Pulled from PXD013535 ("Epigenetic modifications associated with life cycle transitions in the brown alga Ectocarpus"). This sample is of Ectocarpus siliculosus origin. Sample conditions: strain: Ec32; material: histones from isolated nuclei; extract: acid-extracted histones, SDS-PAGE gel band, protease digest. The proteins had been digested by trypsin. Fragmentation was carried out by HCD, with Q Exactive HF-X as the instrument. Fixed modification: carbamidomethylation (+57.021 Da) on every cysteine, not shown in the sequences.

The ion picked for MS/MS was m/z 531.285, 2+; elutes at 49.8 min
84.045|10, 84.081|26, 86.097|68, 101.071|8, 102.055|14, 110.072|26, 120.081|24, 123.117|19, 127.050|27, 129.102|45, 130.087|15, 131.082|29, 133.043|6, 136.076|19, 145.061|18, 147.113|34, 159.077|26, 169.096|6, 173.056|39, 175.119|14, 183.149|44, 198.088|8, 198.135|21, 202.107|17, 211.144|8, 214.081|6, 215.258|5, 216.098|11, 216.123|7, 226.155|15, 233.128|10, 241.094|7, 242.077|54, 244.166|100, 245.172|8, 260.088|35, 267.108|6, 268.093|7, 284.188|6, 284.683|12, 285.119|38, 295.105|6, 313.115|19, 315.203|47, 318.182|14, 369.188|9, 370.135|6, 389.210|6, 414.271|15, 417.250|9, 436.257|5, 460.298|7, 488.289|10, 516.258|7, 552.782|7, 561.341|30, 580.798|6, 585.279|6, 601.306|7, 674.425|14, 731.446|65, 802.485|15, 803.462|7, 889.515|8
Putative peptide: GDSAGLFVAPK [0.99]
Modifications: none; Elemental formula: C48H76N12O15; Calculated monoisotopic mass: 1060.5553 Da; Share of listed intensity explained: 66%; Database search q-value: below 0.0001; Order not fixed by the main ion series: G1-D2
Marked peaks:
84.045|10 n/a, 84.081|26 imm(K-NH3), 86.097|68 imm(L/I), 101.071|8 n/a, 102.055|14 n/a, 110.072|26 n/a, 120.081|24 imm(F), 123.117|19 n/a, 127.050|27 n/a, 129.102|45 y(1)-H2O, 130.087|15 y(1)-NH3, 131.082|29 int. SA-CO, 133.043|6 n/a, 136.076|19 n/a, 145.061|18 a(2), 147.113|34 y(1), 159.077|26 int. SA, 169.096|6 int. AP, 173.056|39 b(2), 175.119|14 n/a, 183.149|44 n/a, 198.088|8 int. SAG-H2O, 198.135|21 n/a, 202.107|17 n/a, 211.144|8 n/a, 214.081|6 n/a, 215.258|5 n/a, 216.098|11 int. SAG, 216.123|7 n/a, 226.155|15 y(2)-H2O, 233.128|10 n/a, 241.094|7 n/a, 242.077|54 b(3)-H2O, 244.166|100 y(2), 245.172|8 n/a, 260.088|35 b(3), 267.108|6 n/a, 268.093|7 n/a, 284.188|6 n/a, 284.683|12 n/a, 285.119|38 n/a, 295.105|6 n/a, 313.115|19 b(4)-H2O, 315.203|47 y(3), 318.182|14 int. GLF, 369.188|9 n/a, 370.135|6 b(5)-H2O, 389.210|6 n/a, 414.271|15 y(4), 417.250|9 int. GLFV, 436.257|5 y(9)-H2O 2+, 460.298|7 n/a, 488.289|10 n/a, 516.258|7 n/a, 552.782|7 n/a, 561.341|30 y(5), 580.798|6 n/a, 585.279|6 n/a, 601.306|7 n/a, 674.425|14 y(6), 731.446|65 y(7), 802.485|15 y(8), 803.462|7 n/a, 889.515|8 y(9)